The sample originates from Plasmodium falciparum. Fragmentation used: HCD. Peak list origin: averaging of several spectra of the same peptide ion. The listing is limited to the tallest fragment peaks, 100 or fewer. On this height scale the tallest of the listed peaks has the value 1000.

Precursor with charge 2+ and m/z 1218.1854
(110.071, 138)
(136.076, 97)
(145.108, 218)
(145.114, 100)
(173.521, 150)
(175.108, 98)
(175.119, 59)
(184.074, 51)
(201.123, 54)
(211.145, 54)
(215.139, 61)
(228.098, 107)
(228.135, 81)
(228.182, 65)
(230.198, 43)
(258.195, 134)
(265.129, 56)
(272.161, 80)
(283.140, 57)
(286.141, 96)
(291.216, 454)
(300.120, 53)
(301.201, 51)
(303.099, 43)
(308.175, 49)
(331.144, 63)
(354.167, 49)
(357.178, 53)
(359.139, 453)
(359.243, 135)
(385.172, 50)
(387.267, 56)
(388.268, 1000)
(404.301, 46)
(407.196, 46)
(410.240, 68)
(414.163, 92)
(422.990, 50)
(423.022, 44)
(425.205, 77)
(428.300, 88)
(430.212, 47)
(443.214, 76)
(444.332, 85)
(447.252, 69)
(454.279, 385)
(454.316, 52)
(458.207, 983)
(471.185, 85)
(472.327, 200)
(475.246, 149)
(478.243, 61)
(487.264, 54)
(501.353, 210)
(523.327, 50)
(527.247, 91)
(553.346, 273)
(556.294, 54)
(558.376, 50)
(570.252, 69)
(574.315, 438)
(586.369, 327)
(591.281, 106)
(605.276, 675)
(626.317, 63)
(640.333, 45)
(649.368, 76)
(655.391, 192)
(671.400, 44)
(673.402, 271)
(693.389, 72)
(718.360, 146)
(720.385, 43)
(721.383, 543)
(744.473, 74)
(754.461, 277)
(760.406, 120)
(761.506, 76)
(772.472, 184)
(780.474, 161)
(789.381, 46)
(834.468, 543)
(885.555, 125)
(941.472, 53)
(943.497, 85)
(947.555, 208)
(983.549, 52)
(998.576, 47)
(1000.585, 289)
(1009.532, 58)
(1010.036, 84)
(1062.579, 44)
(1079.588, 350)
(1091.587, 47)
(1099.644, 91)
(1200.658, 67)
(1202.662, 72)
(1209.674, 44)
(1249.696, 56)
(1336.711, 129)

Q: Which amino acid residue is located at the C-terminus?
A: K, that is, lysine.

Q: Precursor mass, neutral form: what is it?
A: Neutral mass: 2434.356 Da; formula: (m/z − 1.00728) × 2.

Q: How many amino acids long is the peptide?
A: The peptide has 20 residues.

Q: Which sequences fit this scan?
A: [iTRAQ4plex]-ITLNSVLDVSGLPSDNIVYK[iTRAQ4plex]
Reliability: 0.99

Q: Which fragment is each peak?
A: y1 at 291.22, y2 at 454.28, y3 at 553.35, y5 at 780.47, y8 at 1079.59, y10 at 1249.70, b1 at 258.20, b2 at 359.24, b3 at 472.33, b4 at 586.37, b5 at 673.40, b6 at 772.47, b7 at 885.56, b8 at 1000.59, b9 at 1099.64, b3-H2O at 454.32, b5-H2O at 655.39, b6-H2O at 754.46, b8-NH3 at 983.55, a1 at 230.20, a3 at 444.33, a4 at 558.38, a6 at 744.47, precursor-NH3^2 at 1209.67, internal PSD at 300.12, internal PSDN at 414.16, internal PSDNI at 527.25, internal PSDNIV at 626.32, imm Y at 136.08, cleaved tag at 145.11

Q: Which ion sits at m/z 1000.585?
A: The annotation at m/z 1000.585 is b8, which stands for the first 8 residues (ITLNSVLD), charge 1+.

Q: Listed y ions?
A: y1, y2, y3, y5, y8 and y10.